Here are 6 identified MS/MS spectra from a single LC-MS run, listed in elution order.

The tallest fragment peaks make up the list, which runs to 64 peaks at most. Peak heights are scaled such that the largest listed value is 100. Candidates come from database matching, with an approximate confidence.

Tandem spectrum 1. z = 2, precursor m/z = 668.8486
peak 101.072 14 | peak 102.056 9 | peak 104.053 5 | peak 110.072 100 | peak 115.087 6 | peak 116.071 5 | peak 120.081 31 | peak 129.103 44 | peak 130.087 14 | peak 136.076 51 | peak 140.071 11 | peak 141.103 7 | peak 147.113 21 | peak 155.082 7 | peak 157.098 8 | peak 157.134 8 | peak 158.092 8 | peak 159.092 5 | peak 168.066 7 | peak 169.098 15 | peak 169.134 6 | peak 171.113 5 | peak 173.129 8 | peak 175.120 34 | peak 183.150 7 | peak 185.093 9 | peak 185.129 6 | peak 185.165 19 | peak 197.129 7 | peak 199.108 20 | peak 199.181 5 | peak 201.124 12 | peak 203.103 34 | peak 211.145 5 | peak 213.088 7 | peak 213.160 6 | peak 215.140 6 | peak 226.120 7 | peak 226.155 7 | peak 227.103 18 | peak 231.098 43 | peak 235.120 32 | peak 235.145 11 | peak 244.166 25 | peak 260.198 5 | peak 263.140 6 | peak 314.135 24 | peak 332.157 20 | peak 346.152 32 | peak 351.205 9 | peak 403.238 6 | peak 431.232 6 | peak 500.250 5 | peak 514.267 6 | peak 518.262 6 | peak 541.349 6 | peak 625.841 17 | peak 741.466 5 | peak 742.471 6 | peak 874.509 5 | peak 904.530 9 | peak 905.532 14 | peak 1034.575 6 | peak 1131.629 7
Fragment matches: 147.113 (y1 +K); 244.166 (y2 +P); 874.509 (y8); 231.098 (b2 +TE); 129.103 (y1-H2O); 130.087 (y1-NH3); 226.155 (y2-H2O); 213.088 (b2-H2O); 314.135 (b3-H2O); 203.103 (a2); 431.232 (internal PAYV); 518.262 (internal PAYVS); 102.056 (immonium E); 104.053 (immonium M); 136.076 (immonium Y)
Call: TETMPAYVSLPK 90%

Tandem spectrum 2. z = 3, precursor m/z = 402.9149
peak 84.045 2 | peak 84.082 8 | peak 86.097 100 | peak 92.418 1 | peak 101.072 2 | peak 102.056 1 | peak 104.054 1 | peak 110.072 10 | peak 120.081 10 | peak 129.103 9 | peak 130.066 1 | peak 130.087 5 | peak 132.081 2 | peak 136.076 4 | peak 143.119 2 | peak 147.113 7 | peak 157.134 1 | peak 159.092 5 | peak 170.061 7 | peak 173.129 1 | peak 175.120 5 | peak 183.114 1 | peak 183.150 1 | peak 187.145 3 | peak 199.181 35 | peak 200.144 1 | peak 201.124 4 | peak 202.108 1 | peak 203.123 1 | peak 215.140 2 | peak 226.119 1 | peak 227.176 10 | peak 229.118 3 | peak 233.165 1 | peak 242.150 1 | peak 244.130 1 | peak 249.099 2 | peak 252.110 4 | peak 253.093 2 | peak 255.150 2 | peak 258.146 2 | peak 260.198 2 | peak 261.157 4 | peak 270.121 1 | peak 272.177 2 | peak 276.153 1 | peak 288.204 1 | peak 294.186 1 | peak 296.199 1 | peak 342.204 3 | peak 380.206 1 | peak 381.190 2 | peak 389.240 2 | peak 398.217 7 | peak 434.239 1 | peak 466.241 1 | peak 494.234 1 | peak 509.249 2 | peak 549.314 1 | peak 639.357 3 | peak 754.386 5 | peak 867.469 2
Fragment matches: 147.113 (y1 +K); 261.157 (y2 +N); 398.217 (y3 +H); 639.357 (y5 +LQ); 754.386 (y6 +D); 867.469 (y7 +L); 434.239 (y7^2+); 227.176 (b2 +LL); 129.103 (y1-H2O); 130.087 (y1-NH3); 244.130 (y2-NH3); 380.206 (y3-H2O); 381.190 (y3-NH3); 509.249 (y4-NH3); 199.181 (a2); 201.124 (internal LD-CO); 229.118 (internal LD); 242.150 (internal LQ); 252.110 (internal HN); 342.204 (internal LLD); 494.234 (internal DLQH); 84.045 (immonium Q-NH3); 84.082 (immonium K-NH3); 86.097 (immonium L/I); 101.072 (immonium Q); 110.072 (immonium H)
Call: LLLLDLQHNK 99%

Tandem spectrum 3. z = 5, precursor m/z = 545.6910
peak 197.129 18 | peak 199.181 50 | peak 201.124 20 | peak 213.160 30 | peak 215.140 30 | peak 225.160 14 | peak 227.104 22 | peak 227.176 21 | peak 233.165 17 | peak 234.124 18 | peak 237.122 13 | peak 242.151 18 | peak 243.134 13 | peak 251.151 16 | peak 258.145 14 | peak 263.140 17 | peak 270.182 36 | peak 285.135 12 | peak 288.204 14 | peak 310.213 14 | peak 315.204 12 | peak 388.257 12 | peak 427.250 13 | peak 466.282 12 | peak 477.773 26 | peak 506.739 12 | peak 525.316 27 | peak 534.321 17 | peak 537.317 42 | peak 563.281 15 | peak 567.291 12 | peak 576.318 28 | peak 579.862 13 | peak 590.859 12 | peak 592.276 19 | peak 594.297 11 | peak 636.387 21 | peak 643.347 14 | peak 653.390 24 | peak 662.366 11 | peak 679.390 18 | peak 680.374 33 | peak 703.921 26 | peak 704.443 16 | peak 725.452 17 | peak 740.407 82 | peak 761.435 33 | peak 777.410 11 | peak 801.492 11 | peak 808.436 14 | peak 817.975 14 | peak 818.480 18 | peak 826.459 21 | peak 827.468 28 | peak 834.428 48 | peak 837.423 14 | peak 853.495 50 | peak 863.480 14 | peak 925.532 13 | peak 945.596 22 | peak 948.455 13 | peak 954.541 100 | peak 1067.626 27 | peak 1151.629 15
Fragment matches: 466.282 (y3 +YKR); 537.317 (y4 +A); 636.387 (y5 +V); 945.596 (y8 +PVI); 579.862 (y10^2+ +GR); 703.921 (y12^2+ +TF); 761.435 (y13^2+ +D); 817.975 (y14^2+ +L); 818.480 (y14^2+ M+1)
Call: APDELHYTYLDTFGRPVIVAYKR 90%
Another precursor seems to contribute: AGLLEPEVFHLNPAK [z=3] - 242.151 (b3); 315.204 (y3); 679.390 (y6); 826.459 (y7); 925.532 (y8); 1151.629 (y10)

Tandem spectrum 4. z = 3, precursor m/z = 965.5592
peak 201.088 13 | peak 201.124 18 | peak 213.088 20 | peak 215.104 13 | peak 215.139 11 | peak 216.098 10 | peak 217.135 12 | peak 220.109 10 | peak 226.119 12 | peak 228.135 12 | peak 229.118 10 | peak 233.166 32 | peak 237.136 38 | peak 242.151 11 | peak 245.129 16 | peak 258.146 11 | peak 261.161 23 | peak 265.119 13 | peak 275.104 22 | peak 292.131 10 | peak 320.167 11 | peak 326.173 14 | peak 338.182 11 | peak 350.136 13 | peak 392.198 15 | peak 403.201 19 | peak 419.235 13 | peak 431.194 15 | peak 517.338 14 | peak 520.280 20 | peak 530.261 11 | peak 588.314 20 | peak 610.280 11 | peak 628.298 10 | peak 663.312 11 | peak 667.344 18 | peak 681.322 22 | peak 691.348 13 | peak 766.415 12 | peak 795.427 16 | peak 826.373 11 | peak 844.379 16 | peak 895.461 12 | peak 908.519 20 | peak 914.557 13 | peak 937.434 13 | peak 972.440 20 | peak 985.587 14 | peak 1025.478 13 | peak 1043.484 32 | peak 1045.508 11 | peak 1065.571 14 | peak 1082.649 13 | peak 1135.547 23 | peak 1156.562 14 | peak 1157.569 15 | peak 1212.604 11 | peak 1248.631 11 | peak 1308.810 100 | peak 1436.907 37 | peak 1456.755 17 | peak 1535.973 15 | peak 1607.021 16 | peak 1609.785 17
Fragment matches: 914.557 (y9); 985.587 (y10 +A); 1308.810 (y13 +PLL); 1436.907 (y14 +K); 1535.973 (y15 +V); 1607.021 (y16 +A); 350.136 (b3 +EYG); 275.104 (b2-H2O); 431.194 (b4-H2O); 530.261 (b5-H2O); 265.119 (a2); 242.151 (internal LAG); 419.235 (internal YGVV)
Call: EYGVVLAPDGSTVAVKPLLAGLTAGLQVR 90%
Another precursor seems to contribute: VHTVEDYQAIVDAEWNILYDKLEK [z=3] - 237.136 (b2); 517.338 (y4); 681.322 (b6); 795.427 (y6); 908.519 (y7); 1043.484 (b9)

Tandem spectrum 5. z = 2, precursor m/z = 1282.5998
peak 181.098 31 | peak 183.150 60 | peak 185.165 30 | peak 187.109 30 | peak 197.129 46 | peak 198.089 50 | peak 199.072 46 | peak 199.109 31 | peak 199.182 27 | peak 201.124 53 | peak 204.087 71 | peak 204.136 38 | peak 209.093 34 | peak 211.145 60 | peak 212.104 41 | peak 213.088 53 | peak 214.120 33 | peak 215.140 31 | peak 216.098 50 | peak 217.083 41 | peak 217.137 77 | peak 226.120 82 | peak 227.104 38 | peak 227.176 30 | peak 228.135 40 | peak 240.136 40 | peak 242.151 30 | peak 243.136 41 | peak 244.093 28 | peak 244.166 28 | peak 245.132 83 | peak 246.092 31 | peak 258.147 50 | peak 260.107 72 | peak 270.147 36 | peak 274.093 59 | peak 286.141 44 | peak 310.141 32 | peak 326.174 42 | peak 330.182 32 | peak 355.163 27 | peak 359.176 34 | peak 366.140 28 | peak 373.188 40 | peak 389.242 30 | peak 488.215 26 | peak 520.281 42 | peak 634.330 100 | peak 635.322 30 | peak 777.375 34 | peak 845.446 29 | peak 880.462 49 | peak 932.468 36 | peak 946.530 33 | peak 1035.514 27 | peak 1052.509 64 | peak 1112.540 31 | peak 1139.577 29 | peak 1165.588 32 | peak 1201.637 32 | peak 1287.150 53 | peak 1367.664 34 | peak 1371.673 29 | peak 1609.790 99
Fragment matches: 389.242 (y3 +IEK); 520.281 (y4 +M); 634.330 (y5 +N); 880.462 (y7 +FV); 1052.509 (y9 +GD); 1165.588 (y10 +L); 1367.664 (y12 +AM); 245.132 (b2 +IM); 373.188 (b3 +Q); 258.147 (y2-H2O); 217.137 (a2); 286.141 (internal EVG); 359.176 (internal NMI); 488.215 (internal NMIE)
Call: IMQSSSEVGYDAMLGDFVNMIEK 90%

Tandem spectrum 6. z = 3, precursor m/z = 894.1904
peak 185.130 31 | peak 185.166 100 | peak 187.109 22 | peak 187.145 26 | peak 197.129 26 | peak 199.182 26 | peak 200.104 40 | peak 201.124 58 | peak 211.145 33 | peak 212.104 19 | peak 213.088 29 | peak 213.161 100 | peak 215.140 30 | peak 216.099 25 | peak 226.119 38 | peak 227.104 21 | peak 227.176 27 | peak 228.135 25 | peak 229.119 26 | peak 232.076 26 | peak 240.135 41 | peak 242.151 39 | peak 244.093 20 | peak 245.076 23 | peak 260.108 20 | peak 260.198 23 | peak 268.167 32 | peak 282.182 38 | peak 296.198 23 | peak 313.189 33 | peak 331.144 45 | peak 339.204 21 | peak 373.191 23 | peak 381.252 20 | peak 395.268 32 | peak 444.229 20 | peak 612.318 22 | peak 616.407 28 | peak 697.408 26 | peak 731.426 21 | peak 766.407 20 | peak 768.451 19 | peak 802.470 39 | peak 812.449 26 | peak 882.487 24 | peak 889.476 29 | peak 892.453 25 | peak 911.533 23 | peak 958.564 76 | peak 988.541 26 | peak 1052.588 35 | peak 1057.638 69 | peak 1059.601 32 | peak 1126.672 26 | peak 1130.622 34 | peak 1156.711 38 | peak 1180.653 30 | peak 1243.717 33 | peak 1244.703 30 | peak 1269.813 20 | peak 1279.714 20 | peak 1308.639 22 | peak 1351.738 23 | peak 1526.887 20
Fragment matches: 260.198 (y2 +LK); 187.145 (y3^2+ +L); 616.407 (y5 +KD); 731.426 (y6 +D); 802.470 (y7 +A); 958.564 (y9 +GV); 1057.638 (y10 +V); 1526.887 (y14); 213.161 (b2 +VL); 911.533 (y17-NH3^2+); 395.268 (b4-H2O); 185.166 (a2); 228.135 (internal GVA); 313.189 (internal LAQ); 331.144 (internal VAC(cam)); 373.191 (internal C(cam)VL); 444.229 (internal AC(cam)VL)
Call: VLLSVAC(cam)VLAQEQLVVGVADKDLLK 90%

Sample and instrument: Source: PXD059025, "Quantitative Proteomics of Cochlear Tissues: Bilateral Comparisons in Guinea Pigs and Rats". Species in the dataset: Rattus norvegicus and Cavia porcellus. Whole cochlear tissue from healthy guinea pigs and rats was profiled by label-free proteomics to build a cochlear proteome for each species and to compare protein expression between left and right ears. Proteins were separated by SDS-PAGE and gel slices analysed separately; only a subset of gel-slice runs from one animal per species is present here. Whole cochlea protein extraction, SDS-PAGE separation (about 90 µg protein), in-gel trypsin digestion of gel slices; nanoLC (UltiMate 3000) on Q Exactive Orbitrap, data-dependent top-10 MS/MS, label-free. Sample details: run type: fraction series; material: cochlea (whole tissue); health: healthy; extract: SDS-PAGE in-gel trypsin digest; fraction: gel slice 4. The digesting enzyme was trypsin. Fragmentation was carried out by HCD, with Q Exactive as the instrument.